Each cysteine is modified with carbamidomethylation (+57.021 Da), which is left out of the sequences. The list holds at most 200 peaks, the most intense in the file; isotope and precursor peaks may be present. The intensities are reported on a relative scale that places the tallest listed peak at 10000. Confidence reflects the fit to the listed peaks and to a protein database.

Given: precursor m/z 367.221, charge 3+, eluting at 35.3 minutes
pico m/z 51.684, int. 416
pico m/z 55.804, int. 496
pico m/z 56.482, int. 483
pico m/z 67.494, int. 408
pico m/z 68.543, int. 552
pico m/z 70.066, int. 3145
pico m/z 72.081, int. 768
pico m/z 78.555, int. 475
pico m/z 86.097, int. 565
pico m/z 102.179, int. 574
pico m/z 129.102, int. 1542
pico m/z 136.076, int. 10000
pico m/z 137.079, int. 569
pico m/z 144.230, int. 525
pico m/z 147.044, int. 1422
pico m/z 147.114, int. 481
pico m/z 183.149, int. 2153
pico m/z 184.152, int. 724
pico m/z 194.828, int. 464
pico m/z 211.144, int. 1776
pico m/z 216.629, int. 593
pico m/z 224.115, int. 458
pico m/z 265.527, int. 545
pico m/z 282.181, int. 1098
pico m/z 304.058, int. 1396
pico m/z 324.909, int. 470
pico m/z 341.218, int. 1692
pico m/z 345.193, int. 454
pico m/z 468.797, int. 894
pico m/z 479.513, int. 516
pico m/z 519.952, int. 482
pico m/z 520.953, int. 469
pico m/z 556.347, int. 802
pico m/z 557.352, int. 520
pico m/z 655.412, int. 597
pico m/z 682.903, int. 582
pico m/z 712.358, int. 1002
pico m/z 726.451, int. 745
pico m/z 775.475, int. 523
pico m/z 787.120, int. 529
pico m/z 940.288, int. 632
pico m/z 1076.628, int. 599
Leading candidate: YPLAVSKPPK (99%)
Modifications: none
Elemental formula: C53H86N12O13
Calculated monoisotopic mass: 1098.6437 Da
Share of listed intensity explained: 65%
Cleavages seen: 6 of 9
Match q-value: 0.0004
From protein: Nucleic acid-binding protein (CNAG_01291, J9VN29)
Species: Cryptococcus neoformans
Observed mass: 1098.641 Da
Residues the ladder does not order: P2-L3, S6-K7
Peak assignments:
m/z 136.076: immonium Y
m/z 70.066: immonium P
m/z 183.149: internal-PL-28
m/z 211.144: internal-PL
m/z 341.218: y3
m/z 129.102: y1-18
m/z 282.181: internal-PLA
m/z 468.797: y9^2
m/z 556.347: y5
m/z 72.081: immonium V
m/z 726.451: y7
m/z 184.152: internal-PL-28 M+1
m/z 655.412: y6
m/z 137.079: immonium Y M+1
m/z 86.097: immonium L/I
m/z 557.352: y5 M+1
m/z 147.114: y1

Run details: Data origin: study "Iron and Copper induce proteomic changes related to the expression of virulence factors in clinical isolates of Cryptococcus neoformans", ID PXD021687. The sample originates from Cryptococcus neoformans VNI. Sample conditions: strain: clinical isolate 2807 (VNI); material: cytoplasmic protein extract of yeast cells; medium: minimal medium. The proteins underwent trypsin digestion. The experiment used Q Exactive HF as its mass spectrometer.